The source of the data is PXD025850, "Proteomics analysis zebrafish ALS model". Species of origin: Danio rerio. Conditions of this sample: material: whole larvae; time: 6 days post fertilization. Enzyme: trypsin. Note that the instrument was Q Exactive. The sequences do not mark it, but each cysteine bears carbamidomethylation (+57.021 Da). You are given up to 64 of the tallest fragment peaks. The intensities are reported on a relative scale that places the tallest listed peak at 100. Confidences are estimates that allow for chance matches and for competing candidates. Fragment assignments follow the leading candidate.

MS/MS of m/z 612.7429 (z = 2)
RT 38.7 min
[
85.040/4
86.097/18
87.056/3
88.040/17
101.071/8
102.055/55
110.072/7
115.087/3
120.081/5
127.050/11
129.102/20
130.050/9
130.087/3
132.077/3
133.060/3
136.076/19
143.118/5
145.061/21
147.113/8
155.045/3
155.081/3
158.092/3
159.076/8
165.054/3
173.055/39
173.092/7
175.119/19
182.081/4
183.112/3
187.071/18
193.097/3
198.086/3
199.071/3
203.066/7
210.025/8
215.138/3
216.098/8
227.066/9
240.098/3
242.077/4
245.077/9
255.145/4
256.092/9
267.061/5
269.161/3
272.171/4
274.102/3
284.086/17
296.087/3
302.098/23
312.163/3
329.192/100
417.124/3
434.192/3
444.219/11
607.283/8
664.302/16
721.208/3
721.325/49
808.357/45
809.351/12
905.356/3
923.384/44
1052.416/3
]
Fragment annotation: [(175.119, "y1"), (272.171, "y2"), (329.192, "y3"), (444.219, "y4"), (607.283, "y5"), (664.302, "y6"), (721.325, "y7"), (808.357, "y8"), (923.384, "y9"), (173.055, "b2"), (302.098, "b3"), (417.124, "b4"), (158.092, "y1-NH3"), (255.145, "y2-NH3"), (312.163, "y3-NH3"), (155.045, "b2-H2O"), (284.086, "b3-H2O"), (88.040, "a1"), (145.061, "a2"), (274.102, "a3"), (155.081, "GP internal"), (159.076, "GE-CO internal"), (187.071, "GE internal"), (203.066, "DS internal"), (227.066, "ED-H2O internal"), (245.077, "ED internal"), (102.055, "immonium E"), (136.076, "immonium Y")]
Possible sequences:
1. DGEDSGGYDGPR [99%]
Mods: none
Theoretical neutral mass: 1223.4691 Da
Error: +1.8 ppm
Backbone bonds with an ion: 10 of 11
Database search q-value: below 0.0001
Organism: Danio rerio
Measured neutral mass: 1223.471 Da
Residues whose order the peaks leave open: D1-G2